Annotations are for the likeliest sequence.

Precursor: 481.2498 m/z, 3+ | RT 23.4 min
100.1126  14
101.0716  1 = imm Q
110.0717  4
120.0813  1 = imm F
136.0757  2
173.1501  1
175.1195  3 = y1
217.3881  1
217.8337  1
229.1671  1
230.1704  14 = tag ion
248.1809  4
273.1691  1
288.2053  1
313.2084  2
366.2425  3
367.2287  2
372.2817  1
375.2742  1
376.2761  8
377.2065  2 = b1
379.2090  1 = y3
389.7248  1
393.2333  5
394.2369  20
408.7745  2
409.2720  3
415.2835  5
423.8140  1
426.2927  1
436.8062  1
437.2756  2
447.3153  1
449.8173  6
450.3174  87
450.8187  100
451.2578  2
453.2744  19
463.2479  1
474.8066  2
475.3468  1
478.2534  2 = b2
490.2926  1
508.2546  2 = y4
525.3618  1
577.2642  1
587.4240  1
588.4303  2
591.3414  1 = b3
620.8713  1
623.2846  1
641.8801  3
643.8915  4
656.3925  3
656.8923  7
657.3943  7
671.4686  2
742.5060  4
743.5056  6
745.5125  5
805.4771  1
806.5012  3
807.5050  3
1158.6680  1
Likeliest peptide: (+229.16)-M(+15.99)TISQQEFGR (90%)
Modifications: a TMT 6/10/11-plex tag on the N-terminus and oxidation on M1 | Molecular formula: C58[13C]4H101N16[15N]O20S | Theoretical neutral mass: 1440.7234 Da | Error: +2.9 ppm | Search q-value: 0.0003 | From protein: 26S proteasome non-ATPase regulatory subunit 4 (Psmd4, A6K2U1) | Position in protein: 266-275 | Protein's organism: Rattus norvegicus | Neutral mass: 1440.728 Da

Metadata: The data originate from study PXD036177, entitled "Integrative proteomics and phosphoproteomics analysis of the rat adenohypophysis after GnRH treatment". Sample from Rattus norvegicus. Recorded for this sample: material: adenohypophysis; multiplexed conditions: negative control and GnRH (gonadorelin) treated. Proteins were subjected to digestion with trypsin. Spectra were recorded on Q Exactive HF using HCD fragmentation.